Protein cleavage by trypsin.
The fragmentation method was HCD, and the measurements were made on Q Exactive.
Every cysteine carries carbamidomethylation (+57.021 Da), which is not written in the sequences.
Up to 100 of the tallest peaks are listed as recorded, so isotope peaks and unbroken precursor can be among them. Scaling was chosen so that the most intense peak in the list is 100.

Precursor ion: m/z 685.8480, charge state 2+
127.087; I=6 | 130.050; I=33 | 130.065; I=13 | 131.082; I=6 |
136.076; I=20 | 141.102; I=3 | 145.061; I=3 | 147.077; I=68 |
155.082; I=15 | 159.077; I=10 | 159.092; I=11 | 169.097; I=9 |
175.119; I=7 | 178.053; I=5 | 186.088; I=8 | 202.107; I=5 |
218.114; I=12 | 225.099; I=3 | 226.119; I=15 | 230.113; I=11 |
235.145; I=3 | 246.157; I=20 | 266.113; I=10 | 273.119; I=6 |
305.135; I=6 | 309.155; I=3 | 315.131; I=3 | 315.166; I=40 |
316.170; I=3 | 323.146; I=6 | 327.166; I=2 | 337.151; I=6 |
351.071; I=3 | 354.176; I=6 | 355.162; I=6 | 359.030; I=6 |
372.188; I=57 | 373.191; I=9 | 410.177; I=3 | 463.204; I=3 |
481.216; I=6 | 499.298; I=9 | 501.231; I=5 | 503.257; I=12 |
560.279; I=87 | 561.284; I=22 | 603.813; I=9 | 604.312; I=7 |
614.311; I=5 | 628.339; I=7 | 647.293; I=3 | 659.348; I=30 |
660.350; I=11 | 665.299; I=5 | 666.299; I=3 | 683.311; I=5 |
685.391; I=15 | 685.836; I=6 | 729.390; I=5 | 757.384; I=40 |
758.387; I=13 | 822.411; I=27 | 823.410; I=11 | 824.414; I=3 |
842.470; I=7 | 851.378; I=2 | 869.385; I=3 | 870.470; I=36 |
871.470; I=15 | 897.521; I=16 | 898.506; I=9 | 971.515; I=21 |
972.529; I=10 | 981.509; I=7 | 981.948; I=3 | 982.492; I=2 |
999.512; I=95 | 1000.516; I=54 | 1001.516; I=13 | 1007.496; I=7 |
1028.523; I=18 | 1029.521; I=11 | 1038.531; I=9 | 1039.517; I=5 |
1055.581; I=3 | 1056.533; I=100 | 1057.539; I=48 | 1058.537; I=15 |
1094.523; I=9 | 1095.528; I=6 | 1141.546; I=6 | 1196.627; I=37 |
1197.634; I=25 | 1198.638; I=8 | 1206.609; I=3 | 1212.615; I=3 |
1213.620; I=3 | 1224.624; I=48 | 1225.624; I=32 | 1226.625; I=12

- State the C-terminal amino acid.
  Glutamine [Q].

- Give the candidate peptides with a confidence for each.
  1. SAAIREELEGPAQ, high, 99%

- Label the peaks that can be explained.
  127.09 -> GP-CO internal, 130.05 -> y1-NH3, 131.08 -> a2, 141.10 -> PA-CO internal, 147.08 -> y1, 155.08 -> GP internal, 159.08 -> b2, 169.10 -> PA internal, 218.11 -> y2, 226.12 -> GPA internal, 230.11 -> b3, 315.17 -> y3, 316.17 -> y3 13C, 354.18 -> y4-H2O, 355.16 -> y4-NH3, 372.19 -> y4, 373.19 -> y4 13C, 499.30 -> b5, 501.23 -> y5, 603.81 -> b12-H2O++, 604.31 -> b12-H2O++ 13C, 614.31 -> y6, 628.34 -> b6, 729.39 -> a7, 757.38 -> b7, 758.39 -> b7 13C, 842.47 -> a8, 870.47 -> b8, 871.47 -> b8 13C, 971.52 -> a9, 981.51 -> b9-H2O, 982.49 -> b9-NH3, 999.51 -> b9, 1000.52 -> b9 13C, 1001.52 -> b9 13C2, 1038.53 -> b10-H2O, 1056.53 -> b10, 1057.54 -> b10 13C, 1058.54 -> b10 13C2, 1196.63 -> a12, 1197.63 -> a12 13C, 1198.64 -> a12 13C2, 1206.61 -> b12-H2O, 1212.62 -> y11, 1213.62 -> y11 13C, 1224.62 -> b12, 1225.62 -> b12 13C, 1226.63 -> b12 13C2

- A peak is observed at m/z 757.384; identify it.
  m/z 757.384, ion b7, the first 7 residues (SAAIREE), charge 1+.

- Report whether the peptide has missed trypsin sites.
  Number missed: 1, directly after R5.